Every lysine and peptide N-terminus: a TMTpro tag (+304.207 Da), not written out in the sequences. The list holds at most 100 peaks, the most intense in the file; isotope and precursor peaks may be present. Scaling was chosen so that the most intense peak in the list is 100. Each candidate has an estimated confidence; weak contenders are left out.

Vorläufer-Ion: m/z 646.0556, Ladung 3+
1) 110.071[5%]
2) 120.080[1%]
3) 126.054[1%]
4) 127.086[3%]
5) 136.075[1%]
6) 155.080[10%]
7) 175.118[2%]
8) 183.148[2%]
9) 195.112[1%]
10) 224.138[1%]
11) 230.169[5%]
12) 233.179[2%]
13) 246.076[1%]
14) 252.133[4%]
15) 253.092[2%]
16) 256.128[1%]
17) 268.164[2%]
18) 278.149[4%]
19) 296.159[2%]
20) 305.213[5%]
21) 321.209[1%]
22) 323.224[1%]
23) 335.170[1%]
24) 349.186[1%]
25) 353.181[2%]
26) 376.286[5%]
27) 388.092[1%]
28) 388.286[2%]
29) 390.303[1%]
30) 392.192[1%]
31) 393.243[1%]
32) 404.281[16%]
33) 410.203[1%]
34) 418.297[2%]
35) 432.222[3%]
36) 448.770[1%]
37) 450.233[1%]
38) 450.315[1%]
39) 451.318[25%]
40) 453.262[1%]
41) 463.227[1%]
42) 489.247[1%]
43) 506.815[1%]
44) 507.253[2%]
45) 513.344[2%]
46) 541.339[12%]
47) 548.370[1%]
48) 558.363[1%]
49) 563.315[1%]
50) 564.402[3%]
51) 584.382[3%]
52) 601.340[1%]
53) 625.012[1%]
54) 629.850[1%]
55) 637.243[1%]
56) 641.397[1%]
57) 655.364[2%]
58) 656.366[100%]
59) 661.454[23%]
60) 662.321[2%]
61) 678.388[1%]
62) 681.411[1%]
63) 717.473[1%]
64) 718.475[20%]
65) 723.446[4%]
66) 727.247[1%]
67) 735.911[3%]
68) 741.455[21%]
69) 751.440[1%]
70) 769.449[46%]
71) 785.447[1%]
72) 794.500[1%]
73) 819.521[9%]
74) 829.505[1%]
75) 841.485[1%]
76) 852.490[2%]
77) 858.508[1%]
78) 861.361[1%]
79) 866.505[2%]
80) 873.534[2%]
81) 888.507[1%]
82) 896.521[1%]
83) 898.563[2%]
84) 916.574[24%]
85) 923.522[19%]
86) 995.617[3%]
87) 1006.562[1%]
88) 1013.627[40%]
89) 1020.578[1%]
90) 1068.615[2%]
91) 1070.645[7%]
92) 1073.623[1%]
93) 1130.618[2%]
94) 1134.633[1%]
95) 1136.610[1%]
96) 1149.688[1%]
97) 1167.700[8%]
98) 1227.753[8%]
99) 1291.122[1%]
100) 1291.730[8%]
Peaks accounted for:
* 451.318 = y1+ +K
* 564.402 = y2+ +I
* 661.454 = y3+ +P
* 718.475 = y4+ +G
* 819.521 = y5+ +T
* 916.574 = y6+ +P
* 1013.627 = y7+ +P
* 1070.645 = y8+ +G
* 1167.700 = y9+ +P
* 404.281 = b1+ +V
* 541.339 = b2+ +H
* 656.366 = b3+ +D
* 769.449 = b4+ +I
* 866.505 = b5+ +P
* 923.522 = b6+ +G
* 1020.578 = b7+ +P
* 898.563 = y6-H2O+
* 995.617 = y7-H2O+
* 1149.688 = y9-H2O+
* 751.440 = b4-H2O+
* 453.262 = b6-H2O++
* 376.286 = a1+
* 513.344 = a2+
* 741.455 = a4+
* 127.086 = int. PG-CO
* 155.080 = int. PG
* 195.112 = int. PP
* 252.133 = int. PGP
* 253.092 = int. HD
* 256.128 = int. PTG
* 268.164 = int. IPG
* 278.149 = int. PPT-H2O
* 296.159 = int. PPT
* 349.186 = int. PGPP
* 353.181 = int. GPPT
* 450.233 = int. PGPPT
* 463.227 = int. HDIP
* 507.253 = int. PGPPTG
* 563.315 = int. PPTGPI
* 110.071 = immonium H
* 305.213 = cleaved tag
First choice: VHDIPGPPTGPIK (prob. 99%)
Elemental formula: C77[13C]14H148N18[15N]4O23 | Calculated mass: 1935.1439 Da | Bond coverage: 12 of 12 | Species: Mus musculus | Neutral mass: 1935.145 Da

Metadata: The origin of the sample is Mus musculus. Sample details: strain: C57BL/6J; genotype: wild type; mixed in run: ages 6, 15, 24 and 30 months. The digest was prepared with trypsin. Tandem mass spectra were obtained on Orbitrap Fusion Lumos.